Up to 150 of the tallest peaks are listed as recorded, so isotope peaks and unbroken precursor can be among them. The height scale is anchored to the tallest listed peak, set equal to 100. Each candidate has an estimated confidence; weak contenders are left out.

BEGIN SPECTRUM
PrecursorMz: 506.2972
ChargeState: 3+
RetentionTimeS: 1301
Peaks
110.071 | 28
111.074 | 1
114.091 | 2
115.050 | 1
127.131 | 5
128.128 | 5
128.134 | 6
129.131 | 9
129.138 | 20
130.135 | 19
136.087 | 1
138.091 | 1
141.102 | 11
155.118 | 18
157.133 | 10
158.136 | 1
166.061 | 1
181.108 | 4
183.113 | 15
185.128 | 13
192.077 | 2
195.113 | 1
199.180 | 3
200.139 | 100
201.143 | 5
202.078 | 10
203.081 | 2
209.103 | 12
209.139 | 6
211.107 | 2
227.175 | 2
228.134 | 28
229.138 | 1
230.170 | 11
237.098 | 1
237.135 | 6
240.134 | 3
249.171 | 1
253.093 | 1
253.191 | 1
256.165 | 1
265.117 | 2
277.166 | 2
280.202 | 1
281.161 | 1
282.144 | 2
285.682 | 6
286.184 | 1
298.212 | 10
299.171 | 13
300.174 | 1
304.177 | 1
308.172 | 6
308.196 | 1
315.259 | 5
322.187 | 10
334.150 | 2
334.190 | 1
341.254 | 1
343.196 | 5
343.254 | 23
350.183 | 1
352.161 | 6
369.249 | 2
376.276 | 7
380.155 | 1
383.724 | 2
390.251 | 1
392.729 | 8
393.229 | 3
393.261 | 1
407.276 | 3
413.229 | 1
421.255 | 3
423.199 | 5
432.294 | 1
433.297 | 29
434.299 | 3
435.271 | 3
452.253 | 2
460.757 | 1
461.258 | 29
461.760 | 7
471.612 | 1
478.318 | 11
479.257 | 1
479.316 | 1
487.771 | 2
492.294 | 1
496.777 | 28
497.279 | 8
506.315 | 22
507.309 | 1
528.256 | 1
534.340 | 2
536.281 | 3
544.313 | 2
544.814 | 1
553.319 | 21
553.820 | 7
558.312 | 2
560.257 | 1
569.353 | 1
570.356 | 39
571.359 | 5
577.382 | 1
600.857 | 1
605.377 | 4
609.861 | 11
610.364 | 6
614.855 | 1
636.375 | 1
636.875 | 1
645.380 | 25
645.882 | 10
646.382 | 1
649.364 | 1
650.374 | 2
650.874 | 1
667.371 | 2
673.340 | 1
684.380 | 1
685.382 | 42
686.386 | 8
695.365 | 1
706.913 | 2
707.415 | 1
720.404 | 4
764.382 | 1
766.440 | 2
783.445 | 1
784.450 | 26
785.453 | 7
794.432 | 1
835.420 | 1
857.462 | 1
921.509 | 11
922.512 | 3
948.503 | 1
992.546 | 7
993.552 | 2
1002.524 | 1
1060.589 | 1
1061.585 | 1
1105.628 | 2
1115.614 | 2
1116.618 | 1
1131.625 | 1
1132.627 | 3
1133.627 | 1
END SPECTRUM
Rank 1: NIAIIAHVDHGK(+229.16) (very strong, 99%)
Modifications: a TMT 6/10/11-plex tag on K12
Calculated mass: 1515.8725 Da
Mass error: -1.8 ppm
Residues the ladder does not order: N1-I2
Annotation:
ion	m/z
imm H	110.07
imm H M+1	111.07
tag reporter	127.13
tag reporter	128.13
tag reporter	128.13
tag reporter	129.13
tag reporter	129.14
tag reporter	130.14
internal-IA-CO	157.13
internal-IA-CO M+1	158.14
internal-AH-CO	181.11
internal-IA	185.13
internal-II-CO	199.18
a2	200.14
a2 M+1	201.14
internal-AH	209.10
internal-HV-CO	209.14
b2-NH3	211.11
internal-II	227.18
b2	228.13
b2 M+1	229.14
intact tag	230.17
internal-HV	237.14
internal-DH	253.09
y3-NH3++	277.17
b3-H2O	281.16
b3-NH3	282.14
y3++	285.68
y3++ M+1	286.18
internal-IAI	298.21
b3	299.17
b3 M+1	300.17
internal-AHV	308.17
internal-IAH	322.19
y4-H2O++	334.19
y4++	343.20
internal-HVD	352.16
internal-AIIA	369.25
y1	376.28
y5-H2O++	383.72
y5++	392.73
y5++ M+1	393.23
internal-IAHV	421.26
internal-AHVD	423.20
y2	433.30
y2 M+1	434.30
internal-IIAH	435.27
y6-H2O++	452.25
y6++	461.26
y6++ M+1	461.76
y7-H2O++	487.77
y7++	496.78
y7++ M+1	497.28
y8-H2O++	544.31
y8-H2O++ M+1	544.81
y8++	553.32
y8++ M+1	553.82
y3	570.36
y3 M+1	571.36
y9-H2O++	600.86
y9++	609.86
y9++ M+1	610.36
y10-H2O++	636.38
y10-H2O++ M+1	636.88
y10++	645.38
y10++ M+1	645.88
y10++ M+2	646.38
y4-H2O	667.37
y4	685.38
y4 M+1	686.39
y5-H2O	766.44
y5	784.45
y5 M+1	785.45
y6	921.51
y6 M+1	922.51
y7	992.55
y7 M+1	993.55
y8	1105.63

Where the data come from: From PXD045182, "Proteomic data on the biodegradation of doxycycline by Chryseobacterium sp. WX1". In terms of species, the sample is from Chryseobacterium sp. P567. Protease used: trypsin. Measured on Orbitrap Exploris 480 (HCD).